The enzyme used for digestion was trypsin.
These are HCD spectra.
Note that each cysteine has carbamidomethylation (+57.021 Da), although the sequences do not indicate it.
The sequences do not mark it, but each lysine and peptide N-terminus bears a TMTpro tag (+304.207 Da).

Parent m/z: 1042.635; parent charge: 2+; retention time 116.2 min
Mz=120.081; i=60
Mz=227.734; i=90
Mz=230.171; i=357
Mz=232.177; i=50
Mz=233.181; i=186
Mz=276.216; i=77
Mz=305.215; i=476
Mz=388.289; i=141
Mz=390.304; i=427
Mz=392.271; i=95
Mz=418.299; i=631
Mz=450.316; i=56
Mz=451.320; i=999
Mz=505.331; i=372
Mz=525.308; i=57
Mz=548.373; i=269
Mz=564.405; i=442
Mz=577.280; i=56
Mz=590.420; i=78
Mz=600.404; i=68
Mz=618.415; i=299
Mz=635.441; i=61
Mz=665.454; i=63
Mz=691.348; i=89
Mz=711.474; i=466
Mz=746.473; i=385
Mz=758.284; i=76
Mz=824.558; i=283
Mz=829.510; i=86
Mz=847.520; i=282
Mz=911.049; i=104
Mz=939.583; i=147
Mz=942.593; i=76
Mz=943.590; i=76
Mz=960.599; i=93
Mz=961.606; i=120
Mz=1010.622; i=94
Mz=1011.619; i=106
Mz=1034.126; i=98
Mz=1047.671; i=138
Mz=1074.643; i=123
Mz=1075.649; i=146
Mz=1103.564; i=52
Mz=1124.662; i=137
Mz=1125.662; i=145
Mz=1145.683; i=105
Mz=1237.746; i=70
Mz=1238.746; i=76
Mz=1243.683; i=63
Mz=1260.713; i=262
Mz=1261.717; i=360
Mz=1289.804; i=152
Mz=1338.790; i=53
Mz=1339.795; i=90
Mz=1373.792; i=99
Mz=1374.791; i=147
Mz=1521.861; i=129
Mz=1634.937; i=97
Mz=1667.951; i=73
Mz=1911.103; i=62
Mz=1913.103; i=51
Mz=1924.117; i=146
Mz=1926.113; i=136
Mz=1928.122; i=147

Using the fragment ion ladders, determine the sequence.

The neutral mass calculated from the precursor m/z 1042.635 and charge 2+ is 2083.255 Da.

Beginning at water plus a proton (19.018), read the y ions from the C-terminus:
y1 451.320: +432.302 = K(+304.21)
y2 564.405: +113.085 = L/I
y3 711.474: +147.069 = F
y4 824.558: +113.084 = L/I
y5 939.583: +115.025 = D
y6 1010.622: +71.039 = A
y7 1124.662: +114.040 = N
y8 1237.746: +113.084 = L/I
y9 1338.790: +101.044 = T
End of the y ladder to MH+: 745.47 = residues left unassigned

b-ion ladder, read starting at the N-terminus, from a single proton (1.007):
b1 418.299: +417.292 = L/I with the terminal +304.21
b2 505.331: +87.032 = S
b3 618.415: +113.084 = L/I
b4 746.473: +128.058 = Q
b5 847.520: +101.047 = T
b6 960.599: +113.079 = L/I
b7 1074.643: +114.044 = N
b8 1145.683: +71.040 = A
b9 1260.713: +115.030 = D
b10 1373.792: +113.079 = L/I
From the last b ion to the whole peptide (MH+, less water): 692.46 = residues left unassigned

The match is LSLQTLNADIFLK (calculated mass 2083.254 Da). These steps cannot tell L from I.

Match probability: 0.99
Assigned peaks:
y1 451.320
y2 564.405
y3 711.474
y4 824.558
y5 939.583
y6 1010.622
y7 1124.662
y8 1237.746
y9 1338.790
b1 418.299
b2 505.331
b3 618.415
b4 746.473
b5 847.520
b6 960.599
b7 1074.643
b8 1145.683
b9 1260.713
b10 1373.792
b3-H2O 600.404
b5-H2O 829.510
b6-H2O 942.593
b9-NH3 1243.683
a1 390.304
a3 590.420
parent-NH3^2 1034.126
imm(F) 120.081
cleaved tag 305.215
b6-H2O+i 943.590
y6+i 1011.619
b7+i 1075.649
y7+i 1125.662
y8+i 1238.746
b9+i 1261.717
b10+i 1374.791